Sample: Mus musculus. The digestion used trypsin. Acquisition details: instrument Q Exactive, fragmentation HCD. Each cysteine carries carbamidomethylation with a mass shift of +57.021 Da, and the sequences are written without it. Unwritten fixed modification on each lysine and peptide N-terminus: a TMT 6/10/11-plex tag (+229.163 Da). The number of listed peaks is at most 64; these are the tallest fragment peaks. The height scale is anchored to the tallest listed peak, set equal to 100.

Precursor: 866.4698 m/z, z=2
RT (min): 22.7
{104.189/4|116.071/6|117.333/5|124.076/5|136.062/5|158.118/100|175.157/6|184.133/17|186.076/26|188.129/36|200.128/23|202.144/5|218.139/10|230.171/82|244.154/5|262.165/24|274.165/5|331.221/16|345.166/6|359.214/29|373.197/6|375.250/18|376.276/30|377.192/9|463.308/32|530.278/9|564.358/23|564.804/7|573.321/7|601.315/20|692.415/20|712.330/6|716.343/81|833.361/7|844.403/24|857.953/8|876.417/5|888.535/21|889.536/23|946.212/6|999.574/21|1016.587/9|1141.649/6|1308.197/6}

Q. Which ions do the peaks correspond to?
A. y1+ = 376.28 | y2+ = 463.31 | y3+ = 564.36 | y4+ = 692.42 | y6+ = 888.54 | y7+ = 1016.59 | b1+ = 359.21 | b3+ = 530.28 | b4+ = 601.32 | b5+ = 716.34 | b6+ = 844.40 | y7-NH3+ = 999.57 | a1+ = 331.22 | a4+ = 573.32 | precursor-NH3++ = 857.95 | intact tag = 230.17 | y6+ M+1 = 889.54

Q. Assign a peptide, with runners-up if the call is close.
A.
* EGNADQPVQTSK	almost certain, 99%

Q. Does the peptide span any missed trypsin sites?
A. No.